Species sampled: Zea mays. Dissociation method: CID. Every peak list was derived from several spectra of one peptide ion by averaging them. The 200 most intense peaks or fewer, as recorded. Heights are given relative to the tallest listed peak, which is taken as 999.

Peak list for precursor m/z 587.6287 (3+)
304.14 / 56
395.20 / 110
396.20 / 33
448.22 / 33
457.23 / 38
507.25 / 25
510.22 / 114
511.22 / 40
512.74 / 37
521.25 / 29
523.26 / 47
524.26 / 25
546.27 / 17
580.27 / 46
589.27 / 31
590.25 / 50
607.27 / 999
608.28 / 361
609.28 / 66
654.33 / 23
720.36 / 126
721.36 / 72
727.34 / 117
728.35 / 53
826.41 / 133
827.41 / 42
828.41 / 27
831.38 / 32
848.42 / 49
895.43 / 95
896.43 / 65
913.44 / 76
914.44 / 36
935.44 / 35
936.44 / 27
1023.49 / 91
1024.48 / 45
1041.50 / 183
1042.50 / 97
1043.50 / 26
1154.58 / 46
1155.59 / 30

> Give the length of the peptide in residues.
The peptide is 16 residues long.

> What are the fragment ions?
y5++ 304.14 | y3 395.20 | y3 isotope 396.20 | b9-H2O++ 448.22 | b9++ 457.23 | y4 510.22 | y4 isotope 511.22 | b10-NH3++ 512.74 | b10++ 521.25 | b5 523.26 | b5 isotope 524.26 | b6 580.27 | y5-H2O 589.27 | y5-NH3 590.25 | y5 607.27 | y5 isotope 608.28 | y5 2nd isotope 609.28 | y6 720.36 | y6 isotope 721.36 | b7 727.34 | b7 isotope 728.35 | b8 826.41 | b8 isotope 827.41 | b8 2nd isotope 828.41 | y7-NH3 831.38 | y7 848.42 | b9-H2O 895.43 | b9-H2O isotope 896.43 | b9 913.44 | b9 isotope 914.44 | y8 935.44 | y8 isotope 936.44 | b10-H2O 1023.49 | b10-H2O isotope 1024.48 | b10 1041.50 | b10 isotope 1042.50 | b10 2nd isotope 1043.50 | b11 1154.58 | b11 isotope 1155.59

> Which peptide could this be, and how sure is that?
TANVHGFVSQLPDGYR [0.99]

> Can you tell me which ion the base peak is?
m/z 607.27 is y5: the last 5 residues (PDGYR), charge 1+.